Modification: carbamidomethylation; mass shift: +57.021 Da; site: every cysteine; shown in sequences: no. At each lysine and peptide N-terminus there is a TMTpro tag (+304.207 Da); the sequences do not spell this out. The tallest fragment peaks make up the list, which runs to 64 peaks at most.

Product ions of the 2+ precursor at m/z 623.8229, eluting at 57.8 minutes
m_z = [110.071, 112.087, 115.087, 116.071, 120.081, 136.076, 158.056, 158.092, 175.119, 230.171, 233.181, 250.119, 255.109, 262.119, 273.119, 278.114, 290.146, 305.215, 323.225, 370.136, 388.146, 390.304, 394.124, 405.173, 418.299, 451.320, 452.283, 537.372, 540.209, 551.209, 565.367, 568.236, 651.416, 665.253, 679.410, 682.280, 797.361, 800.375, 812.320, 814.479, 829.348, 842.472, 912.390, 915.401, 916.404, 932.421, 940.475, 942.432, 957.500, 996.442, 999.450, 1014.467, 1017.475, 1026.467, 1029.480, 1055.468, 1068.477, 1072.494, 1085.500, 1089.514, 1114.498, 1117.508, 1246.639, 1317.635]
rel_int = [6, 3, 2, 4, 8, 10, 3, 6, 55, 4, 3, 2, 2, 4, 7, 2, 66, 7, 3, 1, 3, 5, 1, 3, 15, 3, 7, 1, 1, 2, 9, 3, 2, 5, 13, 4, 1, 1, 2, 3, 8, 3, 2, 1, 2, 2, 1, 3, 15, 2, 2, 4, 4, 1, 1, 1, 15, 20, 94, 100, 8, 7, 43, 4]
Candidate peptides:
1. LFNYDDR (confidence 0.99)
Protein match: Actin-related protein 2/3 complex subunit 1A (Arpc1a, Q99PD4) | Position in protein: 271-277 | Protein's organism: Rattus norvegicus | Observed mass: 1245.631 Da | Cleavage: one end was not made by the enzyme | Order not shown by the fragments: none
Peak labels: 290.146 (y2), 175.119 (y1), 1246.639 (precursor), 418.299 (b1), 957.500 (b5), 679.410 (b3), 136.076 (Y immonium), 565.367 (b2), 829.348 (y6), 120.081 (F immonium), 305.215 (tag ion), 273.119 (y2-NH3), 158.092 (y1-NH3), 390.304 (a1), 665.253 (y5-NH3), 682.280 (y5), 112.087 (R-NH3 immonium), 842.472 (b4), 405.173 (y3), 388.146 (y3-NH3), 568.236 (y4), 814.479 (a4), 812.320 (y6-NH3), 551.209 (y4-NH3), 651.416 (a3), 537.372 (a2), 940.475 (b5-NH3), 394.124 (YDD internal), 540.209 (FNYD internal)

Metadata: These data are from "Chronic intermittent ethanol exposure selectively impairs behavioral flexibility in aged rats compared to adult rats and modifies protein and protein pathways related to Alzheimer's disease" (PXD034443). The sample analysed here came from Rattus norvegicus. Experimental condition: material: hippocampus; time: aged (70 weeks old at start); tmt mix: ethanol gavage and water gavage rats; fraction: 4. Proteolytic enzyme: trypsin. Acquisition instrument: Q Exactive HF.